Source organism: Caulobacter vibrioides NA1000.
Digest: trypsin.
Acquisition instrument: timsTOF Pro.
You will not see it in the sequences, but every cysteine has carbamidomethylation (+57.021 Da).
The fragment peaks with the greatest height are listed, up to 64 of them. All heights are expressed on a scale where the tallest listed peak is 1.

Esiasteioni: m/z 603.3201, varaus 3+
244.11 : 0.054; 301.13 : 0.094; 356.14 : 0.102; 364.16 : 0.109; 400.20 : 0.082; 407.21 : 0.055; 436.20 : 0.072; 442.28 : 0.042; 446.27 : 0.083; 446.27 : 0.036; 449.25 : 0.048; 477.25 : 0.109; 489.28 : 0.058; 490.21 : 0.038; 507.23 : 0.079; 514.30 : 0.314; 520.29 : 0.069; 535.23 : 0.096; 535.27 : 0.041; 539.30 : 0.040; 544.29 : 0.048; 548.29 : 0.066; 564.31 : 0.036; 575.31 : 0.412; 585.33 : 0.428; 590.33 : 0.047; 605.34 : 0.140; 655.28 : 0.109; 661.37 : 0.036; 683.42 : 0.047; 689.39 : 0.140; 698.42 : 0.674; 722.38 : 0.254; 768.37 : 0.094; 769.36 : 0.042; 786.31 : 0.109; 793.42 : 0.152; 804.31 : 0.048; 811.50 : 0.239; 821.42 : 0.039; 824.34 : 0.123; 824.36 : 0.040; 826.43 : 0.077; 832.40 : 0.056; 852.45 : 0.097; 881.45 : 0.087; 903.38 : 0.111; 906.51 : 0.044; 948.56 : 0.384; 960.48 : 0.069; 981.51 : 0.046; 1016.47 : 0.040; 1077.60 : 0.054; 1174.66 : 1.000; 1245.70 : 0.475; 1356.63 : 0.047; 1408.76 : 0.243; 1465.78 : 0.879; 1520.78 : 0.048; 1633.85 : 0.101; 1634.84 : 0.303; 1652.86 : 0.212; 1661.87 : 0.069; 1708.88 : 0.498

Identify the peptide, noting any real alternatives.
{"VGWGYAPEHIIAPIER": 0.99}

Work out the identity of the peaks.
244.11 int. GW, 364.16 int. PEH, 400.20 b4+, 477.25 int. PEHI, 514.30 y4+, 539.30 y9++, 585.33 y5+, 590.33 int. PEHII, 661.37 int. PEHIIA, 698.42 y6+, 811.50 y7+, 826.43 y14++, 948.56 y8+, 1077.60 y9+, 1174.66 y10+, 1245.70 y11+, 1408.76 y12+, 1465.78 y13+, 1633.85 b15+, 1634.84 y14-NH3+, 1708.88 y15+
Apparently also in the isolation window: YHDVDSSVLAFEIASR, charge 3, m/z 603.63; its peaks: 301.13 b2+, 446.27 y4+, 575.31 y5+, 793.42 y7+, 903.38 b8+, 906.51 y8+, 1016.47 b9+